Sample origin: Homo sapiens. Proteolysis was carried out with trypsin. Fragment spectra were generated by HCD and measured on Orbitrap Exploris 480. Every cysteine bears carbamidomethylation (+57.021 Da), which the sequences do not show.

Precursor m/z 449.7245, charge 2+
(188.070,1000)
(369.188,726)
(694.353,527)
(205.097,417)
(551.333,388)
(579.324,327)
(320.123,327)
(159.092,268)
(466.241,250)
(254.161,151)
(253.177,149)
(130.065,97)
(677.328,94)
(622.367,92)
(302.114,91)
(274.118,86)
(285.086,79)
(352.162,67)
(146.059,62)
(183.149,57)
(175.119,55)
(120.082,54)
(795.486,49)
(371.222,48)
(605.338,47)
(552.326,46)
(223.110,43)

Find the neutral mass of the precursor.
897.434 Da, from (m/z − 1.00728) × 2.

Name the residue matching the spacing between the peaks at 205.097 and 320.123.
The two peaks differ by 115.026; this matches aspartate (D), residue mass 115.027.

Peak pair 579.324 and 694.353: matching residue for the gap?
The difference is 115.029, which corresponds to aspartate (D), residue mass 115.027.

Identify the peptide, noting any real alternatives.
RPDPIDW (99%)

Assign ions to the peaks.
mz,ion
159.092,imm(W)
205.097,y1
254.161,b2
302.114,y2-H2O
320.123,y2
352.162,b3-NH3
369.188,b3
466.241,b4
551.333,a5
579.324,b5
677.328,b6-NH3
694.353,b6

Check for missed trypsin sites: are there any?
Zero missed sites.

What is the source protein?
Glycine amidinotransferase, mitochondrial (GATM, P50440), residues 143 to 149.

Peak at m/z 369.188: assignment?
The peak at m/z 369.188 is the ion b3, which here means the first 3 residues (RPD), charge 1+.

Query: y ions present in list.
y1 and y2.